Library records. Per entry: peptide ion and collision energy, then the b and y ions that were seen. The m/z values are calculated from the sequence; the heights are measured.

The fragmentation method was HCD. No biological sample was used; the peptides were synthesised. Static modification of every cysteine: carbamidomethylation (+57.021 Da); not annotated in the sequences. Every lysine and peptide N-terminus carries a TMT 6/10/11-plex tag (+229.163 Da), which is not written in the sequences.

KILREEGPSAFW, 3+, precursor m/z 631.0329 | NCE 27
205.097 955 <y1>;
294.218 33 <b1++>;
350.760 22 <b2++>;
352.166 544 <y2>;
407.302 22 <b3++>;
485.352 22 <b4++>;
549.874 33 <b5++>;
614.395 155 <b6++>;
642.906 67 <b7++>;
664.309 22 <y6>;
734.948 211 <b9++>;
770.467 999 <b10++>;
844.001 966 <b11++>

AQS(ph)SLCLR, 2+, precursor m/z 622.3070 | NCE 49
175.119 999 <y1>;
288.203 190 <y2>;
301.207 569 <b1>;
429.266 280 <b2>;
448.234 110 <y3>;
561.318 60 <y4>;
648.350 70 <y5>;
683.296 10 <b4>

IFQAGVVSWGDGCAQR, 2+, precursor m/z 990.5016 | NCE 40
175.119 310 <y1>;
303.178 50 <y2>;
343.254 639 <b1>;
374.215 60 <y3>;
490.323 300 <b2>;
534.245 20 <y4>;
591.267 999 <y5>;
618.381 300 <b3>;
689.418 140 <b4>;
706.294 30 <y6>;
746.440 350 <b5>;
763.315 60 <y7>;
845.508 200 <b6>;
944.577 80 <b7>;
949.394 50 <y8>;
1031.609 50 <b8>;
1036.427 70 <y9>;
1135.495 60 <y10>;
1234.563 10 <y11>;
1291.585 70 <y12>;
1362.622 60 <y13>;
1490.681 20 <y14>;
1637.749 40 <y15>

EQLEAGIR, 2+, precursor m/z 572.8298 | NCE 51
175.119 999 <y1>;
288.203 50 <y2>;
345.224 70 <y3>;
359.213 589 <b1>;
416.262 290 <y4>;
487.271 969 <b2>;
545.304 50 <y5>;
600.355 390 <b3>;
658.388 30 <y6>;
729.398 390 <b4>;
786.447 40 <y7>;
800.435 100 <b5>;
857.457 50 <b6>

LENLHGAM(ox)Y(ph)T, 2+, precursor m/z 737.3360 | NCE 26
343.254 50 <b1>;
363.095 20 <y2>;
418.745 20 <b5++>;
447.256 70 <b6++>;
472.297 70 <b2>;
482.774 200 <b7++>;
510.131 300 <y3>;
556.292 779 <b8++>;
581.168 80 <y4>;
586.340 70 <b3>;
638.189 270 <y5>;
677.807 999 <b9++>;
699.424 220 <b4>;
775.248 130 <y6>;
836.483 440 <b5>;
888.332 20 <y7>;
893.504 110 <b6>;
964.541 170 <b7>;
1002.375 20 <y8>

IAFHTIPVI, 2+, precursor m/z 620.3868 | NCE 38
231.170 237 <y2>;
328.223 762 <y3>;
343.254 152 <b1>;
349.713 914 <b4++>;
400.237 999 <b5++>;
414.291 305 <b2>;
441.307 34 <y4>;
456.779 102 <b6++>;
505.305 68 <b7++>;
561.360 914 <b3>;
698.419 542 <b4>;
799.466 643 <b5>;
912.550 169 <b6>

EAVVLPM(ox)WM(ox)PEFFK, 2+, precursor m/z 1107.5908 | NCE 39
359.213 250 <b1>;
376.276 210 <y1>;
430.250 529 <b2>;
523.344 150 <y2>;
529.318 949 <b3>;
628.387 999 <b4>;
670.413 150 <y3>;
741.471 569 <b5>;
799.455 20 <y4>;
838.524 10 <b6>;
896.508 400 <y5>;
985.559 10 <b7>

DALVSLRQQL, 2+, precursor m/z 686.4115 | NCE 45
132.102 50 <y1>;
345.197 999 <b1>;
416.234 470 <b2>;
492.806 150 <b7++>;
529.318 739 <b3>;
544.320 60 <y4>;
556.835 30 <b8++>;
620.864 30 <b9++>;
628.387 470 <b4>;
715.419 320 <b5>;
744.436 80 <y6>;
828.503 90 <b6>;
843.505 110 <y7>;
956.589 60 <y8>;
1027.626 280 <y9>

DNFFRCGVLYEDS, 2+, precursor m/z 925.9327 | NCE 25
345.197 130 <b1>;
350.119 20 <y3>;
459.240 20 <b2>;
513.183 30 <y4>;
535.258 10 <b6++>;
606.308 20 <b3>;
613.303 60 <b8++>;
626.267 20 <y5>;
669.845 90 <b9++>;
751.377 130 <b10++>;
753.377 20 <b4>;
815.898 270 <b11++>;
873.411 999 <b12++>;
909.478 20 <b5>;
1098.488 20 <y9>;
1225.599 10 <b8>;
1245.557 10 <y10>;
1338.683 10 <b9>;
1501.746 10 <b10>;
1506.668 40 <y12>

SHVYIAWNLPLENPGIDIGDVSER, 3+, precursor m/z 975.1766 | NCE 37
175.119 260 <y1>;
277.168 150 <b3++>;
304.162 40 <y2>;
317.202 100 <b1>;
358.700 809 <b4++>;
391.194 160 <y3>;
415.242 759 <b5++>;
450.761 999 <b6++>;
454.261 310 <b2>;
490.262 739 <y4>;
543.800 300 <b7++>;
553.330 799 <b3>;
579.293 150 <y11++>;
600.822 889 <b8++>;
657.364 340 <b9++>;
662.310 290 <y6>;
705.890 50 <b10++>;
716.393 859 <b4>;
775.394 739 <y7>;
805.905 60 <y15++>;
829.477 809 <b5>;
890.421 370 <y8>;
900.514 959 <b6>;
1003.505 130 <y9>;
1060.527 170 <y10>;
1086.593 90 <b7>;
1157.580 779 <y11>;
1200.636 290 <b8>;
1271.623 180 <y12>;
1313.720 170 <b9>;
1400.665 100 <y13>;
1610.802 270 <y15>

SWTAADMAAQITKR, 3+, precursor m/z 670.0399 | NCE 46
175.119 699 <y1>;
266.692 20 <y2++>;
317.202 829 <b1>;
373.758 20 <y4++>;
437.787 40 <y5++>;
473.306 30 <y6++>;
503.282 360 <b2>;
508.824 60 <y7++>;
532.377 60 <y2>;
574.345 140 <y8++>;
604.329 529 <b3>;
631.858 20 <y9++>;
633.424 80 <y3>;
667.377 30 <y10++>;
675.366 460 <b4>;
746.403 150 <b5>;
746.509 50 <y4>;
753.419 40 <y12++>;
861.430 999 <b6>;
874.567 50 <y5>;
945.604 100 <y6>;
992.471 100 <b7>;
1016.641 100 <y7>;
1063.508 70 <b8>;
1134.545 40 <b9>;
1147.682 90 <y8>;
1262.709 50 <y9>;
1333.746 30 <y10>;
1404.783 30 <y11>

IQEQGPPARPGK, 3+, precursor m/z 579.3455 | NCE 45
265.679 40 <y3++>;
343.254 420 <b1>;
343.729 20 <y4++>;
376.276 210 <y1>;
379.248 10 <y5++>;
427.774 20 <y6++>;
433.297 210 <y2>;
471.313 430 <b2>;
476.301 100 <y7++>;
504.811 80 <y8++>;
530.350 999 <y3>;
568.841 90 <y9++>;
600.355 370 <b3>;
603.843 40 <b9++>;
633.362 50 <y10++>;
652.370 20 <b10++>;
686.451 20 <y4>;
697.391 110 <y11++>;
728.414 270 <b4>;
785.435 569 <b5>;
854.541 80 <y6>;
882.488 30 <b6>;
951.594 90 <y7>;
979.541 60 <b7>;
1008.615 130 <y8>;
1050.578 40 <b8>;
1136.674 50 <y9>;
1265.716 60 <y10>;
1393.775 20 <y11>